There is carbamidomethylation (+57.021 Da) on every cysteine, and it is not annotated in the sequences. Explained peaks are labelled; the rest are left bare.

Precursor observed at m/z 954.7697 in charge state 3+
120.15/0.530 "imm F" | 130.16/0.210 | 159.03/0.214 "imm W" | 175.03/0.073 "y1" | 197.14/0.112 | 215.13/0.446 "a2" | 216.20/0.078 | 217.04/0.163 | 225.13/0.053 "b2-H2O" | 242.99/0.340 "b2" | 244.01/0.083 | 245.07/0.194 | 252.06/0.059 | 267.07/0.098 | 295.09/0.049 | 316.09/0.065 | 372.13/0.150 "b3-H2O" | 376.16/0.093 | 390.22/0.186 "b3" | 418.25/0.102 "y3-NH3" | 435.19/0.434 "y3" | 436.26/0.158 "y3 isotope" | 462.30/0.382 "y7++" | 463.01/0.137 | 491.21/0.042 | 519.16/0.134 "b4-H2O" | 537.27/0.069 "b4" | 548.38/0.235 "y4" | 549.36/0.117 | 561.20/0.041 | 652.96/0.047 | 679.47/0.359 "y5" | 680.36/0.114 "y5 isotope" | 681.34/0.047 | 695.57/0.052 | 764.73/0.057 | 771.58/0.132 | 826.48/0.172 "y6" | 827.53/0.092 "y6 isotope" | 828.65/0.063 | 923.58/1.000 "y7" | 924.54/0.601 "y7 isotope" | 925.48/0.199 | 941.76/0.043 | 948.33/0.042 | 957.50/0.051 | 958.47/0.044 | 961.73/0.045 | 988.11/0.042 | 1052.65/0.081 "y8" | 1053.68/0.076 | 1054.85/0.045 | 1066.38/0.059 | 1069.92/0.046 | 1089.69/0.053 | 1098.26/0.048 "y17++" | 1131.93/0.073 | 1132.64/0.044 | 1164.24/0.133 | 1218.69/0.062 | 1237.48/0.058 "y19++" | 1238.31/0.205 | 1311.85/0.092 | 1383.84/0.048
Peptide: ELFFMGINHICM[Oxidation]DWEPFMLPYR 65% or ELFFM[Oxidation]GINHICMDWEPFMLPYR 35%
These differ only in where the modification sits.
Observed mass: 2861.287 Da

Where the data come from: Taxon: Methylorubrum extorquens PA1. The proteins had been digested by trypsin. Spectra were recorded on Orbitrap Fusion using HCD fragmentation. Fragment m/z values are accurate only to about 0.5.